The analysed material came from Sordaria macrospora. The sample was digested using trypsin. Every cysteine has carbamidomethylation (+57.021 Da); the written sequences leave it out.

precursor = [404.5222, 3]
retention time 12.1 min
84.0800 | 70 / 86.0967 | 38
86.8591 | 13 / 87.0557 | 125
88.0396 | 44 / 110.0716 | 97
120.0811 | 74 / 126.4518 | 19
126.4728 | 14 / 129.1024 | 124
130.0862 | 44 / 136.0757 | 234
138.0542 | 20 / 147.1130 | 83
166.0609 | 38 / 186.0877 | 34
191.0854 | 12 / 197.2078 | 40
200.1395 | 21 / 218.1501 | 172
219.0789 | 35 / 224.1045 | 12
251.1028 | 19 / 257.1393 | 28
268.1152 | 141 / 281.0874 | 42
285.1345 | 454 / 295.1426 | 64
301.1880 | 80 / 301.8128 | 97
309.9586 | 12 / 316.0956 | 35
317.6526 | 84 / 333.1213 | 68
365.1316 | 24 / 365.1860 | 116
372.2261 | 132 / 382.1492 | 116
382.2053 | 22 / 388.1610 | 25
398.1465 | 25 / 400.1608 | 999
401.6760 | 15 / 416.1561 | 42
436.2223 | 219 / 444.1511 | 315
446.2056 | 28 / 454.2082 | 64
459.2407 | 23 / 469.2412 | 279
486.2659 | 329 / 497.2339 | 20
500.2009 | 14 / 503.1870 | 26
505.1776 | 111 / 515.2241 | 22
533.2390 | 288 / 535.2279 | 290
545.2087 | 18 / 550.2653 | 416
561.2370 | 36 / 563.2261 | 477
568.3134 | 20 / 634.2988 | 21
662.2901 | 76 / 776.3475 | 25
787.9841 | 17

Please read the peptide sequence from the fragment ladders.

The uncharged mass of the precursor at m/z 404.5222 (3+) is 1210.545 Da.

y series from the C-terminal end, starting value H2O + H+ (19.018):
y1 147.1130: +128.0952 = K
y2 218.1501: +71.0371 = A
y3 365.1860: +147.0359 = M(+15.99)
y4 436.2223: +71.0363 = A
y5 550.2653: +114.0430 = N
Step from the final y ion to the whole peptide (MH+): 661.29 = an open gap

From a start of one proton (1.007), the b ions read from the N-terminal end:
b2 285.1345: +284.1272 = a gap that could be F + H
b3 400.1608: +115.0263 = D
b4 563.2261: +163.0653 = Y
b5 662.2901: +99.0640 = V

Combined: <284.1272>DYVNAM(ox)AK. These steps give only the mass of each gap.

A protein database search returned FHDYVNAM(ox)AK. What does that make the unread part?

- FH: calculated 284.127, observed 284.1272
Peptide mass: 1210.544 Da (calculated).

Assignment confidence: secure, 99%
Assigned peaks:
* 400.16 = b3
* 563.23 = b4
* 285.13 = b2
* 550.27 = y5
* 486.27 = y5-64
* 535.23 = a4
* 533.24 = y5-17
* 136.08 = immonium Y
* 436.22 = y4
* 218.15 = y2
* 372.23 = y4-64
* 87.06 = immonium N
* 129.10 = y1-18
* 382.15 = b3-18
* 365.19 = y3
* 110.07 = immonium H
* 147.11 = y1
* 301.19 = y3-64
* 662.29 = b5
* 120.08 = immonium F
* 84.08 = immonium K-17
* 333.12 = NAM(ox) internal
* 130.09 = y1-17
* 88.04 = immonium D
* 416.16 = HDY internal
* 219.08 = AM(ox) internal
* 186.09 = NA internal
* 257.14 = a2
* 515.22 = HDYV internal
* 634.30 = a5
* 200.14 = y2-18
* 545.21 = b4-18
* 191.09 = AM(ox)-28 internal